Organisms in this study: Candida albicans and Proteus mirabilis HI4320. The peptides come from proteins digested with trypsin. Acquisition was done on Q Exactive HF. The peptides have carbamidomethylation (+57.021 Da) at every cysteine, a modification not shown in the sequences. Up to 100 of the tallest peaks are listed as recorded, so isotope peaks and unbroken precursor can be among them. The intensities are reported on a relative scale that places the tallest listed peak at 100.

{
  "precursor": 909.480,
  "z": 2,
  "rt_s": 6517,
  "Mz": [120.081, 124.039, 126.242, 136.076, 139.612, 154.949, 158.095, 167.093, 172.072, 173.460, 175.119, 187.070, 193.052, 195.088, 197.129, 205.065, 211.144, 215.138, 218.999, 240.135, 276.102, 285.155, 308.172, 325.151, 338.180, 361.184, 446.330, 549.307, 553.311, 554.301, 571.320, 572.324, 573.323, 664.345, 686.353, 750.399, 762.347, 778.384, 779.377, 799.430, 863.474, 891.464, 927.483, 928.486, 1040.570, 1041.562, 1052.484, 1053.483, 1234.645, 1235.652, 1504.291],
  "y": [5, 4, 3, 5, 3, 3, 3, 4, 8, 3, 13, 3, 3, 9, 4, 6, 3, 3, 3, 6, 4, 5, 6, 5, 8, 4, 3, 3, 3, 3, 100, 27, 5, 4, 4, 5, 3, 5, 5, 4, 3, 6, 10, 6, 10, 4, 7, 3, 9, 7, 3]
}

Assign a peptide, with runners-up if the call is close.
1. GNLGEIGHIQIDPLGER (confidence 99%)

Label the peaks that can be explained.
175.12 y1 | 361.18 y3 | 571.32 y5 | 686.35 y6 | 799.43 y7 | 927.48 y8 | 1040.57 y9 | 1234.65 y11 | 172.07 b2 | 285.16 b3 | 778.38 b8 | 891.46 b9 | 158.10 y1-NH3 | 553.31 y5-H2O | 554.30 y5-NH3 | 325.15 b4-NH3 | 664.35 b13-NH3²⁺ | 863.47 a9 | 167.09 int. GH-CO | 187.07 int. GE | 195.09 int. GH | 211.14 int. PL | 308.17 int. IGH | 572.32 y5+i | 573.32 y5+2i | 928.49 y8+i | 1235.65 y11+i

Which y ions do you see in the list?
y1, y3, y5, y6, y7, y8, y9 and y11.